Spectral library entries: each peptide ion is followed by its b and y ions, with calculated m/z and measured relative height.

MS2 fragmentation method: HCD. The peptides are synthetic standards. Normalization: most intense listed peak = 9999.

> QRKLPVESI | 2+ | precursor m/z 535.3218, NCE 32
132.102,4394 [y1]
219.134,8500 [y2]
263.677,629 [b4^2]
285.167,1082 [b2]
312.203,1394 [b5^2]
348.177,1183 [y3]
361.737,2751 [b6^2]
413.262,1504 [b3]
426.259,5693 [b7^2]
469.775,5346 [b8^2]
526.346,9999 [b4]
544.298,2959 [y5]
623.399,541 [b5]
657.382,400 [y6]
722.467,7387 [b6]
785.477,343 [y7]
851.510,8417 [b7]
938.542,1153 [b8]

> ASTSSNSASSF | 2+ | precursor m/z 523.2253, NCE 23
159.076,1124 [b2]
166.086,9999 [y1]
253.118,6181 [y2]
340.150,2668 [y3]
498.219,2225 [y5]
793.332,1477 [b9]
880.364,2428 [b10]

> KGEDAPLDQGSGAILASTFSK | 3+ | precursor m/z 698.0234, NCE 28
147.113,865 [y1]
186.124,324 [b2]
234.145,1231 [y2]
299.645,744 [b6^2]
315.166,211 [b3]
356.187,325 [b7^2]
377.211,233 [y7^2]
381.213,1054 [y3]
413.701,1236 [b8^2]
430.193,373 [b4]
433.753,489 [y8^2]
477.730,1027 [b9^2]
482.261,1337 [y4]
501.230,3667 [b5]
506.241,2644 [b10^2]
549.757,1073 [b11^2]
578.267,1664 [b12^2]
598.283,623 [b6]
613.786,3674 [b13^2]
633.838,440 [y13^2]
640.330,7890 [y6]
670.328,1742 [b14^2]
691.352,516 [y14^2]
711.367,3242 [b7]
726.870,547 [b15^2]
753.414,9999 [y7]
762.389,579 [b16^2]
796.420,667 [y16^2]
826.394,3220 [b8]
866.498,4318 [y8]
937.535,1191 [y9]
954.453,1627 [b9]
994.557,2783 [y10]
1011.474,851 [b10]
1081.589,1066 [y11]
1098.506,540 [b11]
1138.610,1387 [y12]
1155.528,675 [b12]
1226.565,2878 [b13]
1339.649,389 [b14]

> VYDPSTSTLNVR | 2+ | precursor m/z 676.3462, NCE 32
175.119,514 [y1]
263.139,1897 [b2]
274.187,245 [y2]
345.201,11 [y6^2]
378.166,1811 [b3]
388.230,599 [y3]
395.725,37 [y7^2]
439.241,15 [y8^2]
475.219,44 [b4]
487.767,4079 [y9^2]
501.314,711 [y4]
545.280,388 [y10^2]
562.251,42 [b5]
602.362,1189 [y5]
663.298,51 [b6]
689.394,2556 [y6]
750.330,12 [b7]
790.442,2541 [y7]
851.378,14 [b8]
877.474,2785 [y8]
964.462,14 [b9]
974.527,9999 [y9]
1089.553,3149 [y10]
1252.617,305 [y11]

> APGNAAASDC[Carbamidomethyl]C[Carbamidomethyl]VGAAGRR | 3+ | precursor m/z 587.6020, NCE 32
169.097,1573 [b2]
175.119,2325 [y1]
226.119,944 [b3]
340.162,1797 [b4]
411.199,1137 [b5]
503.737,3713 [y9^2]
561.251,898 [y10^2]
604.767,2375 [y11^2]
640.285,4972 [y12^2]
675.804,8215 [y13^2]
711.322,4849 [y14^2]
768.344,3371 [y15^2]
796.854,9999 [y16^2]
845.381,1421 [y17^2]

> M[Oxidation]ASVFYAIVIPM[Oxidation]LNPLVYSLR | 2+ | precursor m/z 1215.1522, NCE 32
175.119,4477 [y1]
219.080,6845 [b2]
306.112,2024 [b3]
538.298,5170 [y4]
637.367,9799 [y5]
750.451,5864 [y6]
786.349,2259 [b7]
847.504,3032 [y7]
899.433,1831 [b8]
1074.631,1457 [y9]
1318.719,9999 [y11]
1431.803,3503 [y12]
1530.871,3525 [y13]
1643.955,1655 [y14]
1714.992,1650 [y15]

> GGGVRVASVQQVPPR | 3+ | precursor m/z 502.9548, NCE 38
115.050,109 [b2]
172.072,63 [b3]
175.119,4414 [y1]
185.116,1249 [y3^2]
271.140,82 [b4]
272.172,1680 [y2]
299.177,97 [b7^2]
342.693,87 [b8^2]
369.224,9999 [y3]
427.241,814 [b5]
456.257,73 [b10^2]
468.293,3447 [y4]
526.310,361 [b6]
596.352,3545 [y5]
597.347,2197 [b7]
684.379,4772 [b8]
724.410,1176 [y6]
725.418,562 [y14^2]
783.447,2737 [b9]
911.506,1745 [b10]
1039.564,616 [b11]

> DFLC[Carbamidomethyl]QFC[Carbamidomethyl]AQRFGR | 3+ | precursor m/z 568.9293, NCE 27
175.119,401 [y1]
263.103,2090 [b2]
367.706,146 [y6^2]
376.187,468 [b3]
447.722,548 [y7^2]
521.256,1477 [y8^2]
585.285,3859 [y9^2]
665.301,9999 [y10^2]
721.843,6113 [y11^2]

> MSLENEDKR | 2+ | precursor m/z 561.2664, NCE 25
175.119,1454 [y1]
219.080,3244 [b2]
303.214,9999 [y2]
331.167,244 [y5^2]
332.164,907 [b3]
395.688,754 [y6^2]
418.241,756 [y3]
452.230,9086 [y7^2]
461.206,1507 [b4]
495.746,9062 [y8^2]
547.283,1120 [y4]
575.249,419 [b5]
661.326,4992 [y5]
704.292,418 [b6]
790.369,5405 [y6]
819.319,3569 [b7]
903.453,3596 [y7]
947.414,212 [b8]
990.485,3498 [y8]

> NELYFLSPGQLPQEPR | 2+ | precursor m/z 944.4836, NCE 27
175.119,78 [y1]
244.093,2658 [b2]
272.172,1780 [y2]
357.177,4956 [b3]
401.214,281 [y3]
511.275,431 [y9^2]
520.240,1965 [b4]
529.273,80 [y4]
554.791,257 [y10^2]
626.326,3569 [y5]
667.309,1182 [b5]
684.867,77 [y12^2]
739.410,994 [y6]
766.399,142 [y13^2]
780.393,745 [b6]
867.425,946 [b7]
924.490,548 [y8]
1021.543,9999 [y9]
1108.575,7172 [y10]
1149.557,182 [b10]
1221.659,2810 [y11]
1262.642,319 [b11]
1368.727,2759 [y12]
1531.790,1215 [y13]
1616.796,79 [b14]
1644.874,115 [y14]

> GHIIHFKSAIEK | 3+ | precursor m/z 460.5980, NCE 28
147.113,3318 [y1]
195.088,9999 [b2]
276.155,1109 [y2]
279.661,1429 [b5^2]
308.172,3344 [b3]
338.205,304 [y6^2]
353.195,551 [b6^2]
389.239,492 [y3]
411.740,2383 [y7^2]
417.243,1621 [b7^2]
421.256,1220 [b4]
480.269,4787 [y8^2]
496.277,1344 [b9^2]
536.811,3623 [y9^2]
547.309,4338 [y5]
552.819,1407 [b10^2]
558.315,2661 [b5]
593.353,9433 [y10^2]
617.341,1728 [b11^2]
675.404,2683 [y6]
705.383,944 [b6]
822.472,2099 [y7]
833.478,103 [b7]
959.531,781 [y8]
991.547,106 [b9]

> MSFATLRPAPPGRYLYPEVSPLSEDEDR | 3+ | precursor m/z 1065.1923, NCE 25
175.119,9999 [y1]
290.146,4899 [y2]
419.188,6840 [y3]
534.215,2230 [y4]
686.815,1820 [y12^2]
691.872,2201 [b13^2]
807.418,3608 [b7]
911.477,1826 [b16^2]
984.471,1429 [y16^2]
1024.525,5112 [b18^2]
1074.059,1929 [b19^2]
1117.575,2854 [b20^2]
1146.527,2636 [y10]
1194.079,7323 [y21^2]
1330.681,2204 [b24^2]
1372.623,5351 [y12]
1388.194,5668 [b25^2]
1452.715,3916 [b26^2]
1510.229,6025 [b27^2]

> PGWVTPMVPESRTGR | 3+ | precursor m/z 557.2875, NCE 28
155.081,1334 [b2]
175.119,273 [y1]
288.664,622 [y5^2]
341.161,2839 [b3]
401.712,629 [y7^2]
440.229,1322 [b4]
451.246,173 [y8^2]
516.766,250 [y9^2]
541.277,741 [b5]
565.293,9828 [y10^2]
576.321,169 [y5]
615.817,9999 [y11^2]
638.330,81 [b6]
665.351,6684 [y12^2]
669.337,61 [b12^2]
705.364,700 [y6]
748.372,111 [b14^2]
758.390,3369 [y13^2]
769.370,213 [b7]
786.901,5229 [y14^2]
802.417,538 [y7]
901.485,80 [y8]
1129.578,80 [y10]

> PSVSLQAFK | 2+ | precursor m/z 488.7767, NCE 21
147.113,2242 [y1]
185.092,7680 [b2]
284.160,3003 [b3]
294.181,1328 [y2]
365.218,1071 [y3]
371.193,933 [b4]
484.277,428 [b5]
493.277,1511 [y4]
606.361,1977 [y5]
612.335,450 [b6]
683.372,1172 [b7]
693.393,8593 [y6]
792.461,9594 [y7]
830.441,664 [b8]
879.493,9999 [y8]